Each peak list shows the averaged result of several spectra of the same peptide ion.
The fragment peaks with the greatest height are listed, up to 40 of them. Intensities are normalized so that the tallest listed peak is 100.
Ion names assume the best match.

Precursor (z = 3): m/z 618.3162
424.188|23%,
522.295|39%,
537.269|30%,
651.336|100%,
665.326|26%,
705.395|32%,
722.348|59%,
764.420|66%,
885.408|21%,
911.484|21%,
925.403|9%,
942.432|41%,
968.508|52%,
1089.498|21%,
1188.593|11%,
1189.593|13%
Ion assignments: 522.295 [y4], 651.336 [y5 +E], 764.420 [y6 +I], 911.484 [y7 +F], 968.508 [y8 +G], 1188.593 [y10 +GY], 424.188 [b4], 537.269 [b5 +L], 665.326 [b6 +Q], 722.348 [b7 +G], 885.408 [b8 +Y], 942.432 [b9 +G], 1089.498 [b10 +F], 925.403 [b9-NH3], 1189.593 [y10+i]
Candidates, best first:
1. HTGQLQGYGFIEFISR [very high, 99%]
Mods: none | Monoisotopic mass: 1851.9268 Da | Share of listed intensity explained: 94% | Order taken from the database: H1-Q4, F13-R16

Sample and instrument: Source species: Zea mays. Fragmentation type: CID.